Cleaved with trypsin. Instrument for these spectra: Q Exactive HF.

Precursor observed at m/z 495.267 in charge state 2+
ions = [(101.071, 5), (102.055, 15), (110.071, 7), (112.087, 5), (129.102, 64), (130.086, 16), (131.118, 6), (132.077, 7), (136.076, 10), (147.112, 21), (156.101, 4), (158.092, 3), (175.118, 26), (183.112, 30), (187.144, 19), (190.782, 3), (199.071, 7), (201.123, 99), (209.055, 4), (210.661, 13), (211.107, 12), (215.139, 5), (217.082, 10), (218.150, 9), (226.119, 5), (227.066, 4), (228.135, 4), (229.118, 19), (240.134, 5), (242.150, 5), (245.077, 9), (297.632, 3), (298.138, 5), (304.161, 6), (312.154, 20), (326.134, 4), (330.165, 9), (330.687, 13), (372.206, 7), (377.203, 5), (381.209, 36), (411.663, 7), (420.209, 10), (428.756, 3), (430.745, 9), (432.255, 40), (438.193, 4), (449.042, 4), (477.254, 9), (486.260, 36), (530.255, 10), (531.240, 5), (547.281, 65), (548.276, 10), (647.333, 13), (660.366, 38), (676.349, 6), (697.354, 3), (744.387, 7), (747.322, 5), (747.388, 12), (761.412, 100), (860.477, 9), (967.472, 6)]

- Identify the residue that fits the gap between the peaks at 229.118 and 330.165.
  A gap of 101.047 fits threonine (T), residue mass 101.048.

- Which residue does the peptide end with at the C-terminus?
  R, arginine.

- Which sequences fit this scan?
  1. EVTLDKER - 0.99

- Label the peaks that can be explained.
  y1: 175.118
y2: 304.161
y3: 432.255
y4: 547.281
y5: 660.366
y5(2+): 330.687
y6: 761.412
y6(2+): 381.209
y7: 860.477
y7(2+): 430.745
b2: 229.118
b3: 330.165
y1-17: 158.092
y4-17: 530.255
y6-17: 744.387
y6-18(2+): 372.206
b2-18: 211.107
b3-18: 312.154
a1: 102.055
a2: 201.123
prec-18(2+): 486.260
internal TL-28: 187.144
internal TL: 215.139
imm(R-17): 112.087

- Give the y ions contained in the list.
  y1, y2, y3, y4, y5, y6 and y7.

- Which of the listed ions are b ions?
  b2 and b3.

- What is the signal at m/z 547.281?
  The identity of the m/z 547.281 peak is y4: the last 4 residues (DKER), charge 1+.